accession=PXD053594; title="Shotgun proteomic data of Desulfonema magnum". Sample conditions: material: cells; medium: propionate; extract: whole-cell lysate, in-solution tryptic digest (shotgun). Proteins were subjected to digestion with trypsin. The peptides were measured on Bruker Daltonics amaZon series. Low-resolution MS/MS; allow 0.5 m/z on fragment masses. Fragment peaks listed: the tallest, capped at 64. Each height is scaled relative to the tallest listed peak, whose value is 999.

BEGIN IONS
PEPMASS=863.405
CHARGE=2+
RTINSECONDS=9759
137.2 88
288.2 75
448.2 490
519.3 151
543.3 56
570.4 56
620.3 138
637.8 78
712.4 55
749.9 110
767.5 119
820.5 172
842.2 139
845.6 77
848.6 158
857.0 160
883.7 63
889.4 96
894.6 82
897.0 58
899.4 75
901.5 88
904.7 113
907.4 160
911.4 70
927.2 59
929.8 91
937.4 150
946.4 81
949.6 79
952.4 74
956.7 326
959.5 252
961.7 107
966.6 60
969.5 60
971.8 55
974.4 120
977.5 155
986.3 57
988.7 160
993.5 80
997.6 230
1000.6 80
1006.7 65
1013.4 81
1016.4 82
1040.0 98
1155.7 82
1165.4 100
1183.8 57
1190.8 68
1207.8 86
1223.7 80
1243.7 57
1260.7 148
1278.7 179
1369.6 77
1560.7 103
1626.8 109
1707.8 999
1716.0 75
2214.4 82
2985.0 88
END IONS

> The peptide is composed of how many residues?
Residue count: 13.

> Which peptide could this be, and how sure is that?
NIEWWETFTAC(+57.02)IR - almost certain, 99%

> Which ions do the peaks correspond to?
288.2 [y2], 448.2 [y3], 519.3 [y4], 543.3 [b4], 620.3 [y5], 712.4 [b5-NH3], 749.9 [y11^2], 767.5 [y6], 959.5 [b7], 997.6 [y8], 1183.8 [y9], 1190.8 [b9-NH3], 1207.8 [b9], 1260.7 [b10-H2O], 1278.7 [b10], 1369.6 [y10]